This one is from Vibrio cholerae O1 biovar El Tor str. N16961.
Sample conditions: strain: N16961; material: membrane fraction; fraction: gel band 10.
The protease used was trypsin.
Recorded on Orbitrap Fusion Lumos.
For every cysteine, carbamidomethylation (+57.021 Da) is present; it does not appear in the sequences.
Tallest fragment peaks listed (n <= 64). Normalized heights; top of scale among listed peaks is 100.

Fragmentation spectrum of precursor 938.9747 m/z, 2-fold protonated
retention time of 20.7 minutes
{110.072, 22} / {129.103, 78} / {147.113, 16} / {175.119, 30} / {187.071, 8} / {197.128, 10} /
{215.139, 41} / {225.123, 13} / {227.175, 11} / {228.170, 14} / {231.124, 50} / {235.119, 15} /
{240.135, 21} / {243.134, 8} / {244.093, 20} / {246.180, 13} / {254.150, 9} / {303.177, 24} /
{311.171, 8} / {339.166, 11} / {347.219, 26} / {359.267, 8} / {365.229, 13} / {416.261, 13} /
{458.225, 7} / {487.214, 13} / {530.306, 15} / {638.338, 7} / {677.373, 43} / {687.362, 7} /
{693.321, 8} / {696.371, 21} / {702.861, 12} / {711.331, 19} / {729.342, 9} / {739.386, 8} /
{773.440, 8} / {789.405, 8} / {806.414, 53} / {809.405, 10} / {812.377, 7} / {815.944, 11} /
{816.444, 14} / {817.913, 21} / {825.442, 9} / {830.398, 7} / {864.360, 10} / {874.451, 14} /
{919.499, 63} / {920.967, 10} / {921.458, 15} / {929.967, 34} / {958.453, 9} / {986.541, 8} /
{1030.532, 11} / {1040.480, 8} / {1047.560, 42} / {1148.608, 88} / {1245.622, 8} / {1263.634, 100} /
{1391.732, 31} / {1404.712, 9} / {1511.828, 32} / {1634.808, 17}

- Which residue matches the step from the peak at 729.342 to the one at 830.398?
  Measured gap 101.056 versus residue mass 101.048: a match to threonine (T).

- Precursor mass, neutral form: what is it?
  By the relation M = (m/z − 1.00728) × 2, M is 1875.935 Da.

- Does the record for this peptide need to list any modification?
  None to report.

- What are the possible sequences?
  ELGGEKDTQLEFNLGAR
ID confidence: high, 99%
Other candidates: none close

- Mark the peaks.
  {"175.119": "y_1+ +R", "303.177": "y_3+ +GA", "416.261": "y_4+ +L", "530.306": "y_5+ +N", "677.373": "y_6+ +F", "806.414": "y_7+ +E", "919.499": "y_8+ +L", "1047.560": "y_9+ +Q", "1148.608": "y_10+ +T", "1263.634": "y_11+ +D", "1391.732": "y_12+ +K", "696.371": "y_12++", "789.405": "y_14++ +GE", "1634.808": "y_15+ +G", "817.913": "y_15++", "874.451": "y_16++ +L", "243.134": "b_2+ +EL", "729.342": "b_7+", "830.398": "b_8+ +T", "958.453": "b_9+ +Q", "1030.532": "y_9-NH3+", "1245.622": "y_11-H2O+", "687.362": "y_12-H2O++", "809.405": "y_15-NH3++", "225.123": "b_2-H2O+", "339.166": "b_4-H2O+", "711.331": "b_7-H2O+", "812.377": "b_8-H2O+", "215.139": "a_2+", "929.967": "prec-H2O++", "187.071": "internal GE", "244.093": "internal GGE", "458.225": "internal DTQL"}

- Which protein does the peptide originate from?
  Outer membrane protein beta-barrel domain-containing protein (VC_A0734, Q9KLK9), residues 105 to 121.